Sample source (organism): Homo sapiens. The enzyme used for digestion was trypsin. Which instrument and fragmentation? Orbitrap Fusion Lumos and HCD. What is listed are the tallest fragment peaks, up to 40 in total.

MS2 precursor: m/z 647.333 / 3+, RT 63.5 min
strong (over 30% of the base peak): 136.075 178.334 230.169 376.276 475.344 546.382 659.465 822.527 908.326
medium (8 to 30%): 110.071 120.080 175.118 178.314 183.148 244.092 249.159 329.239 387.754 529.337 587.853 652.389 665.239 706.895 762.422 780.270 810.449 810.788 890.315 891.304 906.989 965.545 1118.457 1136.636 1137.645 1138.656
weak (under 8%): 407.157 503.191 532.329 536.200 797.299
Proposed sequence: YGGEEEDQPIYLAVK(tmt), 99%
Modified residues: a TMT 6/10/11-plex tag on K15
Calculated mass: 1938.9778 Da
Bond coverage: 10 of 14
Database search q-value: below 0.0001
Protein: Neudesin (NENF, Q9UMX5)
Organism: Homo sapiens
Observed mass: 1938.977 Da
Residues the ladder does not order: Y1-E4, P9-I10
Ions assigned: 376.28 y1 +K(tmt) | 475.34 y2 +V | 546.38 y3 +A | 659.47 y4 +L | 822.53 y5 +Y | 407.16 b4 | 536.20 b5 +E | 665.24 b6 +E | 780.27 b7 +D | 908.33 b8 +Q | 1118.46 b10 +PI | 890.32 b8-H2O | 891.30 b8-NH3 | 244.09 int DQ | 136.08 imm Y | 230.17 tag ion